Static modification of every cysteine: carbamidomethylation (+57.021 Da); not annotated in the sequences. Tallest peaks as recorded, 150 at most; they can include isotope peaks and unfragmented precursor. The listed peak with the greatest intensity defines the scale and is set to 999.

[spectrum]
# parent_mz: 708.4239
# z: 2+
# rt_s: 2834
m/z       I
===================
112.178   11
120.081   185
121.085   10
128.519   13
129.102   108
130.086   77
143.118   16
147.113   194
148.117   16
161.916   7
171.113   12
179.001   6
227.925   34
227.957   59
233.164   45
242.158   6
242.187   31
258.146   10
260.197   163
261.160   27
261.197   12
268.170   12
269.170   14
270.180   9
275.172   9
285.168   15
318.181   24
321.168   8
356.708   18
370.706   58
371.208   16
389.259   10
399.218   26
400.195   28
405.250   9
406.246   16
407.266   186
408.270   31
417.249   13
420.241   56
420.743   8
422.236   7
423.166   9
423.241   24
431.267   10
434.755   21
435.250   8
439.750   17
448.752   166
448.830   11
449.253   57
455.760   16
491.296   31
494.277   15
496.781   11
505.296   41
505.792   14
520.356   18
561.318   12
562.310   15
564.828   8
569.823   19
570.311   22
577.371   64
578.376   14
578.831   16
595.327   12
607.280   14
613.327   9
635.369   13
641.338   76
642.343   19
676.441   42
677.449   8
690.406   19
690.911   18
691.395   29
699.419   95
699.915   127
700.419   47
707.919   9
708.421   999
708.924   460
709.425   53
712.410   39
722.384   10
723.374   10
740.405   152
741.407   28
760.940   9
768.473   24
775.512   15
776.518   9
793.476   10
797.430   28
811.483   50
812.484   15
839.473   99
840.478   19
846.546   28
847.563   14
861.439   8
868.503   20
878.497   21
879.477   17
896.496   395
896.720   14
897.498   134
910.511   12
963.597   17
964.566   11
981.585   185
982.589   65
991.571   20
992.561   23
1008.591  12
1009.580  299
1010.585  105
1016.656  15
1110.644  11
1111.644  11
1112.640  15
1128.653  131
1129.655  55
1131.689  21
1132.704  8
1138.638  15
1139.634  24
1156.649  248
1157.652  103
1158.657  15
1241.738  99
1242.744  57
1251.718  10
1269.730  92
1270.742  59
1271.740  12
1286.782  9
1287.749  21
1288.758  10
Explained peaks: {"147.113": "y1 +K", "260.197": "y2 +L", "407.266": "y3 +F", "577.371": "y5 +GI", "676.441": "y6 +V", "775.512": "y7 +V", "846.546": "y8 +A", "1016.656": "y10 +GI", "1131.689": "y11 +D", "285.168": "b2 +QR", "400.195": "b3 +D", "641.338": "b6 +GIA", "740.405": "b7 +V", "370.706": "b7++", "839.473": "b8 +V", "420.241": "b8++", "896.496": "b9 +G", "448.752": "b9++", "1009.580": "b10 +I", "505.296": "b10++", "1156.649": "b11 +F", "578.831": "b11++", "1269.730": "b12 +L", "635.369": "b12++", "129.102": "y1-H2O", "130.086": "y1-NH3", "242.187": "y2-H2O", "723.374": "b7-NH3", "879.477": "b9-NH3", "439.750": "b9-H2O++", "991.571": "b10-H2O", "992.561": "b10-NH3", "496.781": "b10-NH3++", "1138.638": "b11-H2O", "569.823": "b11-H2O++", "570.311": "b11-NH3++", "1251.718": "b12-H2O", "712.410": "a7", "811.483": "a8", "868.503": "a9", "981.585": "a10", "1128.653": "a11", "1241.738": "a12", "699.419": "precursor-H2O++", "699.915": "precursor-NH3++", "708.421": "precursor++", "143.118": "internal-GI-CO", "171.113": "internal-GI", "233.164": "internal-IF-CO", "261.160": "internal-IF", "270.180": "internal-AVV", "318.181": "internal-GIF", "417.249": "internal-VGIF", "431.267": "internal-GIFL", "120.081": "immonium F", "121.085": "immonium F 13C", "148.117": "y1 13C", "371.208": "b7++ 13C", "408.270": "y3 13C", "420.743": "b8++ 13C", "449.253": "b9++ 13C", "578.376": "y5 13C", "642.343": "b6 13C", "677.449": "y6 13C", "700.419": "precursor-NH3++ 13C", "708.924": "precursor++ 13C", "709.425": "precursor++ 13C2", "741.407": "b7 13C", "776.518": "y7 13C", "812.484": "a8 13C", "840.478": "b8 13C", "897.498": "b9 13C", "982.589": "a10 13C", "1010.585": "b10 13C", "1129.655": "a11 13C", "1157.652": "b11 13C", "1158.657": "b11 13C2", "1242.744": "a12 13C", "1270.742": "b12 13C", "1271.740": "b12 13C2"}
Shortlist: {"QRDGIAVVGIFLK": "high"}
Modifications: none | Formula: C65H110N18O17 | Theoretical neutral mass: 1414.8296 Da | Precursor mass error: +2.5 ppm | Matched intensity: 88% | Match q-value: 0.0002 | Observed mass: 1414.833 Da

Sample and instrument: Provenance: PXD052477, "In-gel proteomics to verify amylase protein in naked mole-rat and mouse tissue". Species in the dataset: Mus musculus and Heterocephalus glaber. Enzyme used for proteolysis: trypsin. Tandem mass spectra were obtained on Orbitrap Exploris 480 by means of HCD fragmentation.